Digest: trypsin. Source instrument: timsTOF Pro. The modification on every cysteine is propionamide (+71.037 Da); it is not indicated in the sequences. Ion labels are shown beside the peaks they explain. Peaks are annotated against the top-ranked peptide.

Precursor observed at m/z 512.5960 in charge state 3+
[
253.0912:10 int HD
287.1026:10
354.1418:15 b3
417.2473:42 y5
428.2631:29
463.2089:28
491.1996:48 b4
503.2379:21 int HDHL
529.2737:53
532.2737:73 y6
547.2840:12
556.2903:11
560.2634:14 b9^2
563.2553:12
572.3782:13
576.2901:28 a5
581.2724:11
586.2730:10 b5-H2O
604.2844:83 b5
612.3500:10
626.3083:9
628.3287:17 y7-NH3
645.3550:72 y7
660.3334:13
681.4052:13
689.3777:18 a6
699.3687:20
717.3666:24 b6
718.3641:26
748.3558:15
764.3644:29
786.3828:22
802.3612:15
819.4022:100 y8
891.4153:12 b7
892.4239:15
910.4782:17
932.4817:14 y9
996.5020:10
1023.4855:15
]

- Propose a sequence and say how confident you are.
  THDHLLCLDGGGVK, confident, 99%

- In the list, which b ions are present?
  b3, b4, b5, b6, b7 and b9.

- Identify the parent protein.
  85/88 kDa calcium-independent phospholipase A2 (PLA2G6, O60733), residues 476 to 489.

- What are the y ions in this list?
  y5, y6, y7, y8 and y9.

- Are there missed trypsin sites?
  No missed cleavages.